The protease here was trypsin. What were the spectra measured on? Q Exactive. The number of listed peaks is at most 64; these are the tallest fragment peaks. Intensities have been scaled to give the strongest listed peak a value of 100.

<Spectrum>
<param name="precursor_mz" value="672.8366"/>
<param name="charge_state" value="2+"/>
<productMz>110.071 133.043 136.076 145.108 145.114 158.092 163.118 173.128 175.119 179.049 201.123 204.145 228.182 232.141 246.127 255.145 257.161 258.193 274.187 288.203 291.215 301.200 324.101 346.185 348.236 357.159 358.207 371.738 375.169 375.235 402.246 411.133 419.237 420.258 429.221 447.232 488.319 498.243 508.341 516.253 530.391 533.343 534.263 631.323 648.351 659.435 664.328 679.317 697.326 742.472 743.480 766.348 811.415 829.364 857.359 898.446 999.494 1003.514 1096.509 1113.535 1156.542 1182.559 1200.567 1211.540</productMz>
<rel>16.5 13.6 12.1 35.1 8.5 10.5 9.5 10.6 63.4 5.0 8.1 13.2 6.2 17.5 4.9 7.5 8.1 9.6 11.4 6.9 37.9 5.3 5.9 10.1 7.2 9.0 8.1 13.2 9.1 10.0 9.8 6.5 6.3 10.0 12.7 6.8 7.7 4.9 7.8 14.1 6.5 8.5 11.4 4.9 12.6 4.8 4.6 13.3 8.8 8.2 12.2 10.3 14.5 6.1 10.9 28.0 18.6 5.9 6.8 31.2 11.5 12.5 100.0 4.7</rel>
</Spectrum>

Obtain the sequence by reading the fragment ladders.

Precursor record: m/z 672.8366 | charge 2+ | neutral mass 1343.659 Da.

The y series is read from the C-terminus and starts from water plus a proton (19.018):
y1 175.119: +156.101 = R
y2 274.187: +99.068 = V
y3 375.235: +101.048 = T
y4 488.319: +113.084 = L/I
y5 648.351: +160.032 = C(+57.02)
y6 811.415: +163.064 = Y
y7 898.446: +87.031 = S
y8 999.494: +101.048 = T
y9 1113.535: +114.041 = N
MH+ - last y ion: 231.13 = S with the terminal +144.10

Here is the b series, read from the N-terminus and starting from a proton (1.007):
b1 232.141: +231.134 = S with the terminal +144.10
b2 346.185: +114.044 = N
b3 447.232: +101.047 = T
b4 534.263: +87.031 = S
b5 697.326: +163.063 = Y
b6 857.359: +160.033 = C(+57.02)

With a calculated mass of 1343.663 Da, [+144.1021]-SNTSYC[+57.0215]LTVR is the matched peptide. The ladders do not distinguish L from I.

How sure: 0.99
Explained peaks: 175.119 y1+, 145.108 cleaved tag, 1113.535 y9+, 898.446 y7+, 999.494 y8+, 232.141 b1+, 811.415 y6+, 516.253 b4-H2O+, 133.043 C(cam) immonium, 679.317 b5-H2O+, 204.145 a1+, 429.221 b3-H2O+, 648.351 y5+, 136.076 Y immonium, 534.263 b4+, 274.187 y2+, 857.359 b6+, 173.128 int. TV-CO, 158.092 y1-NH3+, 346.185 b2+, 375.235 y3+, 375.169 int. C[+57.0215]LT, 357.159 int. C[+57.0215]LT-H2O, 697.326 b5+, 358.207 y3-NH3+, 201.123 int. TV, 257.161 y2-NH3+, 488.319 y4+, 447.232 b3+, 1096.509 y9-NH3+, 411.133 int. SYC[+57.0215], 419.237 a3+, 829.364 a6+, 324.101 int. YC[+57.0215], 631.323 y5-NH3+, 664.328 precursor-NH3++